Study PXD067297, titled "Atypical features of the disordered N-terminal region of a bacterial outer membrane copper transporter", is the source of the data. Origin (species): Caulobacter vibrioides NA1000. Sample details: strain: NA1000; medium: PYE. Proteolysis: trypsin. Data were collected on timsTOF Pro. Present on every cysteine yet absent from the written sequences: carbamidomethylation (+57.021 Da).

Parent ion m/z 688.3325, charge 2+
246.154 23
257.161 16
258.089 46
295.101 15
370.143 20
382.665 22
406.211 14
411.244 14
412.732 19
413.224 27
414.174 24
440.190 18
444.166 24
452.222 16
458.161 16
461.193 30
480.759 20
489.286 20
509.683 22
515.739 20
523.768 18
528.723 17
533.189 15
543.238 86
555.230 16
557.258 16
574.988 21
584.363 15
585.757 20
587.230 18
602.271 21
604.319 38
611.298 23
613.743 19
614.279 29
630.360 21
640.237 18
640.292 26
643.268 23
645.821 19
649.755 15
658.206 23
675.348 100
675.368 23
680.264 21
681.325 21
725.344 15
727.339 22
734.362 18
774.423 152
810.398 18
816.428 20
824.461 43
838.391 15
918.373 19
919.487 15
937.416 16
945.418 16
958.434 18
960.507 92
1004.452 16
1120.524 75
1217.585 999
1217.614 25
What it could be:
#1 SAPCWVAMQAVR 99%
Chemical formula: C59H94N18O16S2
Monoisotopic mass: 1374.6537 Da
Precursor error: -2.3 ppm
Intensity explained: 58%
Bonds covered: 6 of 11
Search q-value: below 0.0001
Species: Caulobacter vibrioides
Precursor neutral mass: 1374.650 Da
Residues the ladder does not order: S1-A2, M8-R12
Assignments:
y2-NH3	257.161
internal-PC	258.089
internal-PCW	444.166
y8 2+	480.759
internal-PCWV	543.238
y5	604.319
y6	675.368
y7	774.423
y8	960.507
y9	1120.524
y10	1217.585